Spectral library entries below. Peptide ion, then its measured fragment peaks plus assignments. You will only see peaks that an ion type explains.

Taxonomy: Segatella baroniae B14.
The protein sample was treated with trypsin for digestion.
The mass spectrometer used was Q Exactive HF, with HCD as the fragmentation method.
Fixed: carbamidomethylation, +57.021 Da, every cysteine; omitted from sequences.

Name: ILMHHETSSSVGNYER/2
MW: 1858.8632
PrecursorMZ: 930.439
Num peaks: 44
175.12 10 y1
199.18 6 a2
227.18 10 b2
241.11 8 MH-CO internal
247.13 3 HH-CO internal
267.11 6 HE internal
269.11 8 MH internal
275.12 9 HH internal
382.19 4 LMH internal
406.17 5 MHH internal
467.28 22 a4
495.27 23 b4
581.27 3 y4
604.34 19 a5
632.33 20 b5
638.29 13 y5
674.30 6 y12-H2O 2+
683.30 41 y12 2+
733.38 4 a6
737.36 6 y6
742.83 7 y13-H2O 2+
751.83 58 y13 2+
761.38 18 b6
808.35 3 y14-H2O 2+
817.35 30 y14 2+
824.39 8 y7
844.42 3 b7-H2O
862.43 5 b7
873.90 14 y15 2+
911.42 13 y8
921.43 23 parent-H2O 2+
998.45 23 y9
1081.49 3 y10-H2O
1099.50 58 y10
1204.57 4 b11-H2O
1210.53 8 y11-H2O
1228.54 81 y11
1347.59 4 y12-H2O
1348.58 6 y12-NH3
1365.60 100 y12
1393.64 3 b13
1502.66 14 y13
1633.70 5 y14
1685.76 4 b15
Posterior probability: 0.99

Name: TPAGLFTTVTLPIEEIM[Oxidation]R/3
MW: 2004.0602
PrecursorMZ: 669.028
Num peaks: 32
183.15 20 LP-CO internal
211.14 6 LP internal
339.20 4 PAGL internal
340.19 3 PIE internal
371.24 3 y3-CH4SO
420.23 8 y7-CH4SO 2+
422.24 4 b5-H2O
435.24 3 y3
440.25 7 b5
452.23 21 y7 2+
469.23 4 PIEE internal
500.28 7 y4-CH4SO
564.28 8 y4
569.31 8 b6-H2O
587.32 10 b6
629.33 23 y5-CH4SO
688.37 7 b7
693.32 27 y5
742.41 14 y6-CH4SO
771.40 17 b8-H2O
789.41 12 b8
806.41 13 y6
839.46 100 y7-CH4SO
870.47 10 b9-H2O
888.48 6 b9
903.46 72 y7
952.55 5 y8-CH4SO
971.52 23 b10-H2O
989.53 4 b10
1016.55 3 y8
1053.60 6 y9-CH4SO
1117.58 3 y9
Posterior probability: 0.99

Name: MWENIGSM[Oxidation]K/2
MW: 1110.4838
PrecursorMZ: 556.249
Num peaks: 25
84.04 8 imm E-H2O
84.08 25 imm K-NH3
86.10 54 imm L/I
102.06 10 imm E
104.05 54 imm M
129.10 28 y1-H2O
130.09 9 y1-NH3
147.11 19 y1
159.09 28 imm W
290.13 100 a2
294.15 10 y2
318.13 30 b2
374.20 18 y4-CH4SO
381.18 8 y3
438.20 27 y4
482.22 8 y8-NH3 2+
487.29 7 y5-CH4SO
551.29 11 y5
601.33 13 y6-CH4SO
665.33 19 y6
730.37 32 y7-CH4SO
776.36 9 y7-H2O
794.37 35 y7
916.45 11 y8-CH4SO
980.45 10 y8
Posterior probability: 0.99